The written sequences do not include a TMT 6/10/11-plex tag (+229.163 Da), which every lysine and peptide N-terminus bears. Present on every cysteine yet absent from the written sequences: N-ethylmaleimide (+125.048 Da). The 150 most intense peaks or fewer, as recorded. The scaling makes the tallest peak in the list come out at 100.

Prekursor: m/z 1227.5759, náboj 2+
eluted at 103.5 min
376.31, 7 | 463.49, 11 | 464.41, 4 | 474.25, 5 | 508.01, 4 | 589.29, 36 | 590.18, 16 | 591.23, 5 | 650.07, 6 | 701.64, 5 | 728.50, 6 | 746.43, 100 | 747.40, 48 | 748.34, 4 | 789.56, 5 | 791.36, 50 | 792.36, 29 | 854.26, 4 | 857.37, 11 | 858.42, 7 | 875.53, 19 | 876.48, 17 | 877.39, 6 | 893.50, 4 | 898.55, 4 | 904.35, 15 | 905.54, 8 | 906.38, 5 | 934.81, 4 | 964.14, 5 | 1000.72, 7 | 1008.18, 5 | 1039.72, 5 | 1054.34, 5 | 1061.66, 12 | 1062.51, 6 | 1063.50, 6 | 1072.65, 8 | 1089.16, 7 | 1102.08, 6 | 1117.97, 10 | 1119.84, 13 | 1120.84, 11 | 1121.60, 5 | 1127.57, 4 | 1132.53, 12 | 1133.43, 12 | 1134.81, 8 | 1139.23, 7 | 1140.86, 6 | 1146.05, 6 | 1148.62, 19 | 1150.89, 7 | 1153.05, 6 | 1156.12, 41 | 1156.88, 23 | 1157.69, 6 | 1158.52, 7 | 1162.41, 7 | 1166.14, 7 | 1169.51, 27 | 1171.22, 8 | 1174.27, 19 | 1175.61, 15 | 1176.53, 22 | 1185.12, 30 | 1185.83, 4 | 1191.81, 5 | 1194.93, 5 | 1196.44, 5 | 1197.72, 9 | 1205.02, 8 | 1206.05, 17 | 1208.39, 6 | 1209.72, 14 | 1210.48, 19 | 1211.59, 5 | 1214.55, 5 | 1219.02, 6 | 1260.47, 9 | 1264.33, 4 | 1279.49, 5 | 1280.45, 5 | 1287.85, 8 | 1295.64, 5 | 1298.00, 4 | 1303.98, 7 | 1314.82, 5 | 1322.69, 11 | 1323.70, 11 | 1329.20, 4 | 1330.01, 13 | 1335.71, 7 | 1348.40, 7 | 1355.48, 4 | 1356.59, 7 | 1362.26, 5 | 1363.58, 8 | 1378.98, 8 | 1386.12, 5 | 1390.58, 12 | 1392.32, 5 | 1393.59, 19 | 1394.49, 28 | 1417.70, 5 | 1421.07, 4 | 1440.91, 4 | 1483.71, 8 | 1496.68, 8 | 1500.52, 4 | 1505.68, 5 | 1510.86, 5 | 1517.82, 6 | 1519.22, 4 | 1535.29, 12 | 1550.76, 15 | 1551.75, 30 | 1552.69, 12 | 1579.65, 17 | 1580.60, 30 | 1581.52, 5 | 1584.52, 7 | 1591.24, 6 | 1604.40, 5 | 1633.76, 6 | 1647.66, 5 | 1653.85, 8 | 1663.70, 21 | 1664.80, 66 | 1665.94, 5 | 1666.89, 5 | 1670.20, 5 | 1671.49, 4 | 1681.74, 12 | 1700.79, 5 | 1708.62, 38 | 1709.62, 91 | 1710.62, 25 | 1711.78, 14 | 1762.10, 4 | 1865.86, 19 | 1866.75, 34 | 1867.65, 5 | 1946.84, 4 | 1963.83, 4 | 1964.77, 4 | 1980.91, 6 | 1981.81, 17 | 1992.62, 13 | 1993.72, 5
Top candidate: EDDSDLCFNWEPWSK
ID confidence: 99%
PTMs: only the fixed ones
Elemental formula: C105[13C]8H158N22[15N]2O35S
Theoretical neutral mass: 2453.1251 Da
Precursor mass error: +4.9 ppm
Explained intensity: 32%
Cleavages seen: 11 of 14
From protein: Adipogenin (Adig, Q8R400)
Taxon: Mus musculus
Neutral mass: 2453.137 Da
Order not fixed by the main ion series: E1-D2, S4-D5, P12-W13
Explained peaks:
376.31  y1
463.49  y2
464.41  y2 isotope
474.25  b2
589.29  b3
590.18  b3 isotope
728.50  y4-H2O
746.43  y4
747.40  y4 isotope
791.36  b5
792.36  b5 isotope
857.37  y5-H2O
875.53  y5
904.35  b6
905.54  b6 isotope
1061.66  y6
1062.51  y6 isotope
1132.53  b7
1175.61  y7
1279.49  b8
1322.69  y8
1323.70  y8 isotope
1393.59  b9
1550.76  y9
1579.65  b10
1663.70  y10
1708.62  b11
1865.86  y12
1980.91  y13

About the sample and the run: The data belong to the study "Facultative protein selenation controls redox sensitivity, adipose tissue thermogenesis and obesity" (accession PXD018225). Organism of origin: Mus musculus. Digest: trypsin. Fragmentation was carried out by CID, with LTQ Orbitrap Velos as the instrument. MS2 resolution: low (0.5 m/z tolerance).